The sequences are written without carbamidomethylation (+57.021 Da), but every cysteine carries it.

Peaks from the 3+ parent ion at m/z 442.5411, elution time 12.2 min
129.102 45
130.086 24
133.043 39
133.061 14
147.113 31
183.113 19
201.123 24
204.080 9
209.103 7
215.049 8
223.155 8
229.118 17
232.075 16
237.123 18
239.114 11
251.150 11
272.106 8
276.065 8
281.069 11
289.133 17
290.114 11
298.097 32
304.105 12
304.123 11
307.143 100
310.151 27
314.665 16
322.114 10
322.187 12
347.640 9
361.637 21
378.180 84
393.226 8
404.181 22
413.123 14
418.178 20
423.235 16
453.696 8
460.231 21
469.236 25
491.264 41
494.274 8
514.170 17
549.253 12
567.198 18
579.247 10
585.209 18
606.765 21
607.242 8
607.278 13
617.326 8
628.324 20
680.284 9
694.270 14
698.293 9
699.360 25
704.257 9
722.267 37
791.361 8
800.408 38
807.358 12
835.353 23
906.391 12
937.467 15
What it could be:
1. LDCHTAHIACK (0.50)
2. IDCHTAHIACK (0.50)
Ion assignments, taking the likeliest candidate: y1 at 147.11, y2 at 307.14, y3 at 378.18, y4 at 491.26, y5 at 628.32, y5++ at 314.67, y6 at 699.36, y7 at 800.41, y8 at 937.47, y8++ at 469.24, y9++ at 549.25, y10++ at 606.77, b2 at 229.12, b6 at 698.29, b7 at 835.35, b7++ at 418.18, y1-H2O at 129.10, y1-NH3 at 130.09, y2-H2O at 289.13, y2-NH3 at 290.11, y8-H2O++ at 460.23, b6-H2O at 680.28, a2 at 201.12, a7 at 807.36, internal AC-CO at 204.08, internal AH at 209.10, internal HI-CO at 223.16, internal AC at 232.08, internal HT at 239.11, internal HI at 251.15, internal DC at 276.07, internal CH at 298.10, internal HTA at 310.15, internal AHI at 322.19, internal AHIA at 393.23, internal DCH at 413.12, internal TAHI at 423.24, internal DCHT at 514.17, immonium C(cam) at 133.04

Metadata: Derived from Homo sapiens. Sample details: clinical group: histologically normal; time: adult; material: monocytes; extract: basic reversed-phase peptide fractionation; method: basic reversed-phase fractionation, LTQ Orbitrap Elite; fraction: 21. The fragments were produced by HCD.